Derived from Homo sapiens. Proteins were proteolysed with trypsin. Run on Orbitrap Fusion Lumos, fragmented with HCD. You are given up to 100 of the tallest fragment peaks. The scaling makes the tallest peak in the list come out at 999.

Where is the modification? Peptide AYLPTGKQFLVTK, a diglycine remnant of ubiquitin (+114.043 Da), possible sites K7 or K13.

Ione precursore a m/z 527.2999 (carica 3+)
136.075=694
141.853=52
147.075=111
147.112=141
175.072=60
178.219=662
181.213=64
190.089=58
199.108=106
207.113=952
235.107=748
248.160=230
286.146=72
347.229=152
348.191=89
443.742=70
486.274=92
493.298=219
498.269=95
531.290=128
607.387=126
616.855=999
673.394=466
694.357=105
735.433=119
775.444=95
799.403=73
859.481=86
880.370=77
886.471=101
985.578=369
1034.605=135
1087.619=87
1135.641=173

Evidence: y1 at 147.112, y2 at 248.160 and y3 at 347.229. Fits K7. Does not fit K13. The site turns out to be K7: AYLPTGK[+114.0429]QFLVTK.

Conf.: secure, 99%
Peak annotations:
136.075 → immonium Y
147.112 → y1
199.108 → internal-PT
207.113 → a2
235.107 → b2
248.160 → y2
347.229 → y3
348.191 → b3
498.269 → internal-PTGK[+114.0429]
607.387 → y5
616.855 → y10++
673.394 → y11++
735.433 → y6
1034.605 → y8
1135.641 → y9